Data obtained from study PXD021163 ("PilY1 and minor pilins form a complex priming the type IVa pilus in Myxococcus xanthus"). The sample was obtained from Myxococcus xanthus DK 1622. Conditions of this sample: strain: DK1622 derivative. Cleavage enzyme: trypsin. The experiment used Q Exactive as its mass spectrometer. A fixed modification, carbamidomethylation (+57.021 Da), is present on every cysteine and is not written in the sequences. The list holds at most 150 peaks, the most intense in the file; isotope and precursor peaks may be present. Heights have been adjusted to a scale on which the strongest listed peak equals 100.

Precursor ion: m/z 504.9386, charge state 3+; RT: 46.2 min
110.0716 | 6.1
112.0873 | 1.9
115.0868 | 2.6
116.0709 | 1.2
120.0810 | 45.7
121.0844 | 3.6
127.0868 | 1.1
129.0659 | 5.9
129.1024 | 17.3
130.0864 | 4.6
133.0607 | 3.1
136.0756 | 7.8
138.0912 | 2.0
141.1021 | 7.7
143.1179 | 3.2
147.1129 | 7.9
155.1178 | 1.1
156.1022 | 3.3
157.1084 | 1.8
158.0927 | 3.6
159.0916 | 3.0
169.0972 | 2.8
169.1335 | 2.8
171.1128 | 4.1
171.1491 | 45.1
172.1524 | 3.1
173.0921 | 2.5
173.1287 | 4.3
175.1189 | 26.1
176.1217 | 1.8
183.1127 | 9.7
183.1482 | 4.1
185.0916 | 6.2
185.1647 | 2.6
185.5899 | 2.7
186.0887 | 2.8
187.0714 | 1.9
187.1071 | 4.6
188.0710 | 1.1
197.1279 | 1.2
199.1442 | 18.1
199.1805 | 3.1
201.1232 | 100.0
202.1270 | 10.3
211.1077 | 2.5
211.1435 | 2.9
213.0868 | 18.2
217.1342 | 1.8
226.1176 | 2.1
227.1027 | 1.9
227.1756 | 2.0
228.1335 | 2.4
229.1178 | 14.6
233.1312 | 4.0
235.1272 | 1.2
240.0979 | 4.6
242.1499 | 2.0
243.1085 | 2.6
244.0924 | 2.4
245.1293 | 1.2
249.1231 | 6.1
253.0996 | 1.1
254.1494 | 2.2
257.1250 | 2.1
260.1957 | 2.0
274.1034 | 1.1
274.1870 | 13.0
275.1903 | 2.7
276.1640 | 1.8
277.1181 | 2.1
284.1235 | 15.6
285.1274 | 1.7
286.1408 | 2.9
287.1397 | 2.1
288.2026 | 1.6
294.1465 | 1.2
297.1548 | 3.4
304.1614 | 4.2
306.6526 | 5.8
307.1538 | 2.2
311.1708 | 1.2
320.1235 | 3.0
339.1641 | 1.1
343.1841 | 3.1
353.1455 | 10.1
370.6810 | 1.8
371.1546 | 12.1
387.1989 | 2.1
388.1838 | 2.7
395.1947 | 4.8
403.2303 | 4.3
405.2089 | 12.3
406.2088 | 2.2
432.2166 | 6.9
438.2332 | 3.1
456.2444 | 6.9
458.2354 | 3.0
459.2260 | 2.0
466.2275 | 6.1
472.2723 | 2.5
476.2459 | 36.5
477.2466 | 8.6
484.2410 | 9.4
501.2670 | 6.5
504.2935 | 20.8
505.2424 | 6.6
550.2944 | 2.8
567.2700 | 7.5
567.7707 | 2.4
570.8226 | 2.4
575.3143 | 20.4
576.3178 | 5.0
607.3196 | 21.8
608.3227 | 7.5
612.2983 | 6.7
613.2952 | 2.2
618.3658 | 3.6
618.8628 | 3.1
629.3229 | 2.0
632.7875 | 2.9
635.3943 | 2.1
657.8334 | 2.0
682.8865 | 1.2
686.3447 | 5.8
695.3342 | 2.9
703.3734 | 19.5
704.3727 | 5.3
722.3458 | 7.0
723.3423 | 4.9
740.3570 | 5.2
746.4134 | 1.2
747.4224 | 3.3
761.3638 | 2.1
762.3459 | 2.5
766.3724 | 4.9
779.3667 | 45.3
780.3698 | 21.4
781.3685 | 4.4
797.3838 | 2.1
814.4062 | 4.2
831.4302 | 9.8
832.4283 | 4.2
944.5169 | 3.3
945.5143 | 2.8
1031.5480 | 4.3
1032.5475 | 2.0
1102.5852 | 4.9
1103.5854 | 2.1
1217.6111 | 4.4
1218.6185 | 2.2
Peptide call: VVPDASLQQVATER - almost certain, 99%
Mods: none
Calculated monoisotopic mass: 1511.7944 Da
Share of listed intensity explained: 33%
Backbone bonds with an ion: 12 of 13
Source protein: Enoyl-CoA hydratase/isomerase family protein (MXAN_7157, Q1CWF3)
Location: 177-190
Taxon: Myxococcus xanthus
Order taken from the database: none
Interpreted peaks: 175.12 (y1), 304.16 (y2), 405.21 (y3), 476.25 (y4), 575.31 (y5), 703.37 (y6), 831.43 (y7), 944.52 (y8), 1031.55 (y9), 1102.59 (y10), 1217.61 (y11), 657.83 (y12^2), 199.14 (b2), 157.11 (y1-H2O), 158.09 (y1-NH3), 387.20 (y3-H2O), 388.18 (y3-NH3), 458.24 (y4-H2O), 686.34 (y6-NH3), 343.18 (y6-H2O^2), 814.41 (y7-NH3), 171.15 (a2), 274.10 (internal DAS), 284.12 (internal PDA), 371.15 (internal PDAS), 484.24 (internal PDASL), 612.30 (internal PDASLQ), 112.09 (Imm-R-NH3), 172.15 (a2 isotope), 176.12 (y1 isotope), 285.13 (internal PDA isotope), 406.21 (y3 isotope), 477.25 (y4 isotope), 576.32 (y5 isotope), 704.37 (y6 isotope), 832.43 (y7 isotope), 945.51 (y8 isotope), 1032.55 (y9 isotope), 1103.59 (y10 isotope), 1218.62 (y11 isotope)